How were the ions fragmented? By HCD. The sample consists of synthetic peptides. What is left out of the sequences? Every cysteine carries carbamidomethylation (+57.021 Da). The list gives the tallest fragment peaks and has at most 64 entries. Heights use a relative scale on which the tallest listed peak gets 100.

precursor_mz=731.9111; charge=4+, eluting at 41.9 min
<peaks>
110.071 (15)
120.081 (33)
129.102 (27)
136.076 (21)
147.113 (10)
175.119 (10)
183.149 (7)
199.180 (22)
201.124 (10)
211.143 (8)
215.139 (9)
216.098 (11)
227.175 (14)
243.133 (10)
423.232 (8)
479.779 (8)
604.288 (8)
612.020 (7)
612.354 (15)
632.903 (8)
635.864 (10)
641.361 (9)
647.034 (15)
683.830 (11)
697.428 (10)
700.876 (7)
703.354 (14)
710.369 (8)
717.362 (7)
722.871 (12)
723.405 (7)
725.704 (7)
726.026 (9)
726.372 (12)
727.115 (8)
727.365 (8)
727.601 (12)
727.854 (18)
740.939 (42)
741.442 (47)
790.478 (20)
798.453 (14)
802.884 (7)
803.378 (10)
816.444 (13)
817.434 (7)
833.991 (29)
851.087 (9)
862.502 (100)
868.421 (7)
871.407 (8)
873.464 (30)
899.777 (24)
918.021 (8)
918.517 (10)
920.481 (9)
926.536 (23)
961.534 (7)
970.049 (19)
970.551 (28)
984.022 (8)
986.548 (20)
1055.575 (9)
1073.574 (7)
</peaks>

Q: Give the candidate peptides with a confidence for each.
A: VFGHYVLGLSQGSVSEILARPKPWRK
Confidence: 99%
Other candidates: none found

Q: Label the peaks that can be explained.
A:
862.50: y15++
741.44: y20+++
740.94: y12++
120.08: imm F
873.46: b8+
833.99: y14++
970.55: y17++ isotope
129.10: y1-H2O+
926.54: y16++
199.18: internal IL-CO
136.08: imm Y
986.55: b9+
790.48: y13++
970.05: y17++
110.07: imm H
647.03: y17+++
703.35: b6+
227.18: internal IL
816.44: b7+
216.10: internal SQ
697.43: y11++
243.13: internal EI
147.11: y1+
918.52: y16-NH3++ isotope
201.12: internal LS
215.14: internal EI-CO
1055.58: b10-H2O+
604.29: b5+
632.90: y10++
918.02: y16-NH3++
961.53: y17-NH3++
1073.57: b10+

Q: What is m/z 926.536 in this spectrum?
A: m/z 926.536 corresponds to y16++, i.e. the last 16 residues (QGSVSEILARPKPWRK), charge 2+.

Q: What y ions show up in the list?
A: y1, y10, y11, y12, y13, y14, y15, y16, y17 and y20.

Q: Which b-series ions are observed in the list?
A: b5, b6, b7, b8, b9 and b10.